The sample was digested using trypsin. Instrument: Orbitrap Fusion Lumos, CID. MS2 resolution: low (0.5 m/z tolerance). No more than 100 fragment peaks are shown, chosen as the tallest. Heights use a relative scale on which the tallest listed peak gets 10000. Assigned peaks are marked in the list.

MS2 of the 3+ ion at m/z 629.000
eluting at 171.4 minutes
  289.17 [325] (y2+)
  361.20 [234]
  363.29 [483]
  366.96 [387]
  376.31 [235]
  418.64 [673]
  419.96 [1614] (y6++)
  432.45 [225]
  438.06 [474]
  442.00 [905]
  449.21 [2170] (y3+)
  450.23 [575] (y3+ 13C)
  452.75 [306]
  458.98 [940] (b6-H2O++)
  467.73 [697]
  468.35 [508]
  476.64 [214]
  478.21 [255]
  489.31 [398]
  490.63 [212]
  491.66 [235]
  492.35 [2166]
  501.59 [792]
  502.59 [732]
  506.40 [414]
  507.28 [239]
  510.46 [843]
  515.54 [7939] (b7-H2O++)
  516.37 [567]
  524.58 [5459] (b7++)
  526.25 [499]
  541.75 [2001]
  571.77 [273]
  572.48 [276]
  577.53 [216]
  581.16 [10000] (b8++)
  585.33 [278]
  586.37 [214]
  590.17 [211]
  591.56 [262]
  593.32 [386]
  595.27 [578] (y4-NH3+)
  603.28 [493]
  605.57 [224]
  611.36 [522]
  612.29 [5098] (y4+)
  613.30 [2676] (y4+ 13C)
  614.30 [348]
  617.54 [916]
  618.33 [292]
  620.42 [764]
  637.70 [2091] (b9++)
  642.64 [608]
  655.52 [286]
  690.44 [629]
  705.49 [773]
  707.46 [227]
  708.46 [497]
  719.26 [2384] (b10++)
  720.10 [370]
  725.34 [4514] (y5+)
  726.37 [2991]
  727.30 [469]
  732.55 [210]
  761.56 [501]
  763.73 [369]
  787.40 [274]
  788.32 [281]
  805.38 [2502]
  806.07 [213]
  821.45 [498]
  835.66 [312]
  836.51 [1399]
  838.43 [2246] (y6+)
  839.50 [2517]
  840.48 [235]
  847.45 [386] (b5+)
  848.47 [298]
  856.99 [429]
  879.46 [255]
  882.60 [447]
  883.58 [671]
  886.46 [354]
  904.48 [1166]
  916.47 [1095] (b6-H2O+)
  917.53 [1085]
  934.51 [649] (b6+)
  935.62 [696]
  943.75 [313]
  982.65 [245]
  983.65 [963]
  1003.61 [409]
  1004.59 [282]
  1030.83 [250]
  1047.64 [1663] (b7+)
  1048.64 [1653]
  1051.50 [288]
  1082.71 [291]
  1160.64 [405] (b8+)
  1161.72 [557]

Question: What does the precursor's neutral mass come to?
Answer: 1883.978 Da, from (m/z − 1.00728) × 3.

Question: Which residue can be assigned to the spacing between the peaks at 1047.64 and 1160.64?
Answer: The gap is 113.00, which matches leucine or isoleucine (L/I), residue mass 113.08.

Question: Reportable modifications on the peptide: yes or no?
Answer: Yes, report a TMT 6/10/11-plex tag on the N-terminus and carbamidomethylation on C11.

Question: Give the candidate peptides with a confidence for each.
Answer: [+229.1629]-FQNLDSIIIYC[+57.0215]NR, 99%

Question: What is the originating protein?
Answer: ATP-dependent DNA helicase Q4 (RECQL4, O94761), residues 697 to 709.

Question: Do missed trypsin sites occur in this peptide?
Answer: No missed cleavages.